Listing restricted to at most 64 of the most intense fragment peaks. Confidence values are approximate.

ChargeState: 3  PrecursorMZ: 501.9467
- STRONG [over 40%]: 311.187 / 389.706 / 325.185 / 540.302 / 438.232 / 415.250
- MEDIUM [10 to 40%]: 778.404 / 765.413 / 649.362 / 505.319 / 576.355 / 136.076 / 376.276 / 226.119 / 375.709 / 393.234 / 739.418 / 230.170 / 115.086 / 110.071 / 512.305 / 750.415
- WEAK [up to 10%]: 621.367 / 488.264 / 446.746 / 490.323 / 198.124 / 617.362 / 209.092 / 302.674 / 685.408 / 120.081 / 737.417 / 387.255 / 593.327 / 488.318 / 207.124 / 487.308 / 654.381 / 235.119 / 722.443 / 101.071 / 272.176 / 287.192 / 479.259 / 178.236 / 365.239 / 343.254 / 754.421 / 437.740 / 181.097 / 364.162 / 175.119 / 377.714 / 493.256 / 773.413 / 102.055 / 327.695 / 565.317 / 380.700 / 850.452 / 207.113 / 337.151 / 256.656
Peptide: [TMT6plex]-YFPQYAEK[TMT6plex]
How sure: secure, 99%
Mods: a TMT 6/10/11-plex tag on the N-terminus and a TMT 6/10/11-plex tag on K8; Molecular formula: C67[13C]8H108N12[15N]2O18; Theoretical neutral mass: 1502.8175 Da; Bonds covered: 6 of 7; From protein: Omega-amidase NIT2 (NIT2, A0ABI7X7W6); Position in protein: 60-67; Taxon: Felis catus; Measured neutral mass: 1502.818 Da; Residues the ladder does not order: P3-Q4
Assigned peaks: 540.302 = b2, 765.413 = b4, 505.319 = y2, 576.355 = y3, 136.076 = Imm-Y, 376.276 = y1, 393.234 = b1, 739.418 = y4, 230.170 = intact tag, 512.305 = a2, 120.081 = Imm-F, 737.417 = a4, 487.308 = y2-H2O, 101.071 = Imm-Q, 365.239 = a1, 102.055 = Imm-E, 850.452 = y5-NH3

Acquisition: This one is from Felis catus. Sample conditions: material: kidney medulla. Digestion: trypsin. The instrument was Orbitrap Fusion Lumos.